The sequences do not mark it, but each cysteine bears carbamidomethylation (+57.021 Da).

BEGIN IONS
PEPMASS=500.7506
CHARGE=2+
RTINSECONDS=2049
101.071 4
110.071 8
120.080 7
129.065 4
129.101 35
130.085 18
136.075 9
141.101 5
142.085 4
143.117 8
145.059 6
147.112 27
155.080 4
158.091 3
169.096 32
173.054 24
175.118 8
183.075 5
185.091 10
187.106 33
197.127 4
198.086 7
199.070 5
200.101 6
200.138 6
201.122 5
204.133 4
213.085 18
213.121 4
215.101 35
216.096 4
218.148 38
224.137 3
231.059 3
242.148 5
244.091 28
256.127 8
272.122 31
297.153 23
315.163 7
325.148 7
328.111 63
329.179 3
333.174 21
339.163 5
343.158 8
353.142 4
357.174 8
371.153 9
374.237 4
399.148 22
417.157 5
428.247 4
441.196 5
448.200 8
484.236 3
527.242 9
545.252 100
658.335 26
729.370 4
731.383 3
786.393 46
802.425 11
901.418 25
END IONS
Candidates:
1) VDGALPDDAK (prob. 99%)
Modified residues: none | Theoretical neutral mass: 999.4873 Da | Mass error: -0.6 ppm | Matched intensity: 77% | Bond coverage: 9 of 9 | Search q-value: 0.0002 | Order taken from the database: none
What each peak is: 101.071 (int(GA-CO)), 129.065 (int(GA)), 129.101 (y1-H2O), 130.085 (y1-NH3), 145.059 (int(DG-CO)), 147.112 (y1), 173.054 (int(DG)), 185.091 (int(PD-CO)), 187.106 (a2), 200.138 (y2-H2O), 201.122 (y2-NH3), 213.085 (int(PD)), 215.101 (b2), 218.148 (y2), 231.059 (int(DD)), 242.148 (int(GAL)), 244.091 (int(DGA)), 272.122 (b3), 315.163 (y3-H2O), 325.148 (b4-H2O), 328.111 (int(PDD)), 333.174 (y3), 343.158 (b4), 357.174 (int(DGAL)), 399.148 (int(PDDA)), 441.196 (int(LPDD)), 448.200 (y4), 527.242 (y5-H2O), 545.252 (y5), 658.335 (y6), 729.370 (y7), 786.393 (y8), 901.418 (y9)

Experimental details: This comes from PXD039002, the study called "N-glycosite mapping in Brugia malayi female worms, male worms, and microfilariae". Organism(s): Brugia malayi. Experimental condition: material: microfilariae; time: microfilariae; treatment: PNGase F deglycosylation in 18O water; extract: total tryptic peptides (no enrichment). Proteolytic enzyme: trypsin. Measured on Q Exactive (HCD).